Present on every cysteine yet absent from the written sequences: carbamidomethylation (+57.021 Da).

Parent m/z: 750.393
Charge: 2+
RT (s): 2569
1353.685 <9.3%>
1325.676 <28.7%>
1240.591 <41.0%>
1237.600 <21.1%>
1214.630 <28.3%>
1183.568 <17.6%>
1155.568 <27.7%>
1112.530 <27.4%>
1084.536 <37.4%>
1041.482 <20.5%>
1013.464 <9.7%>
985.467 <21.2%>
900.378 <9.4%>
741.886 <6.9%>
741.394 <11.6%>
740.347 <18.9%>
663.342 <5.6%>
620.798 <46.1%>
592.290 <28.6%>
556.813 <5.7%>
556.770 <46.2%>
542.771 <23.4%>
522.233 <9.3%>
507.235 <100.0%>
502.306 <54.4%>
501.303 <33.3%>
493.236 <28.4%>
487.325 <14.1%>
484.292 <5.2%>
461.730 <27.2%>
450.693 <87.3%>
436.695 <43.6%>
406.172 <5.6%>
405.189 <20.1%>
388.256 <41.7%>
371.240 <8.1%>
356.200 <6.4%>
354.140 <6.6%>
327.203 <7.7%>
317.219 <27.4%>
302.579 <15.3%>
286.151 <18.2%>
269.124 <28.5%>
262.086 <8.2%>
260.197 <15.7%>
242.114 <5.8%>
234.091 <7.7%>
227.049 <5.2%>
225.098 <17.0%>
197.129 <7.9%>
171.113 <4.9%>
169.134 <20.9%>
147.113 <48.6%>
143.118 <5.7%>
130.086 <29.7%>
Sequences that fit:
1) ERPYGHCLVAGIK [confident, 98%]
PTMs: only the fixed ones; Chemical formula: C66H106N20O18S; Theoretical neutral mass: 1498.7715 Da; Matched intensity: 67%; Cleavages seen: 8 of 12; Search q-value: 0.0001
Annotated peaks: 130.086: y1-NH3; 143.118: int VA-CO; 147.113: y1; 171.113: int VA; 260.197: y2; 269.124: b2-NH3; 286.151: b2; 317.219: y3; 388.256: y4; 450.693: b7(2+); 487.325: y5; 507.235: b8(2+); 556.770: b9(2+); 592.290: b10(2+); 620.798: b11(2+); 740.347: b6; 741.394: p-H2O(2+); 741.886: p-NH3(2+); 900.378: b7; 985.467: a8; 1013.464: b8; 1084.536: a9; 1112.530: b9; 1155.568: a10; 1183.568: b10; 1214.630: y11; 1240.591: b11; 1325.676: a12; 1353.685: b12

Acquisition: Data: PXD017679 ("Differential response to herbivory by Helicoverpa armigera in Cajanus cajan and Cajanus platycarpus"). This sample is of Cajanus cajan origin. Experimental condition: material: leaf. The digesting enzyme was trypsin. Mass spectrometer: Q Exactive HF.